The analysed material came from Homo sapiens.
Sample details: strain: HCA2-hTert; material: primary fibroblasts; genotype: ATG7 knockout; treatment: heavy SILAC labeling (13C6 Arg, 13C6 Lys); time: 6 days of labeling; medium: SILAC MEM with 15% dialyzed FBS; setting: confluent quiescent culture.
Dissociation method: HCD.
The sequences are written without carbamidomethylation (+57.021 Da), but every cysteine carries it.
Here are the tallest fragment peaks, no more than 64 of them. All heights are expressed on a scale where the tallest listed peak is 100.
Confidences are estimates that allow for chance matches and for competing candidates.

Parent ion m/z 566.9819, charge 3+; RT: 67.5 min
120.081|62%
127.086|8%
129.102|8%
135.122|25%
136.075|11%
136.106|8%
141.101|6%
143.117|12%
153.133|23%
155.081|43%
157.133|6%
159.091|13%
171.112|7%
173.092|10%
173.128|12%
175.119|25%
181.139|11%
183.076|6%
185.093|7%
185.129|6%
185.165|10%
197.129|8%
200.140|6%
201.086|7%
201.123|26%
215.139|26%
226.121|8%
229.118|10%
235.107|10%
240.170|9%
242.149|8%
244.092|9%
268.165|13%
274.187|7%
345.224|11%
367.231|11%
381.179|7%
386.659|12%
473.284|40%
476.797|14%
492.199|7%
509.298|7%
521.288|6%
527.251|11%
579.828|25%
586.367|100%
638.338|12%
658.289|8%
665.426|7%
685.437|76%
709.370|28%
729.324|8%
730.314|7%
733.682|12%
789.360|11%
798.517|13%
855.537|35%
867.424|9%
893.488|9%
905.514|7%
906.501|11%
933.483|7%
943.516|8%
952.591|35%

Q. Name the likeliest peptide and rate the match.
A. QDLTSMAPGLVIQAVR, probability 0.99

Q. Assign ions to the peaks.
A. 175.119 y1, 244.092 b2, 268.165 int PGL, 274.187 y2, 345.224 y3, 367.231 int PGLV, 473.284 y4, 476.797 y9²⁺, 527.251 b5-H2O, 586.367 y5, 658.289 b6-H2O, 685.437 y6, 729.324 b7-H2O, 730.314 b7-NH3, 798.517 y7, 855.537 y8, 952.591 y9

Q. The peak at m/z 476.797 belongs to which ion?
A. It is y9²⁺ at m/z 476.797: the last 9 residues (PGLVIQAVR), charge 2+.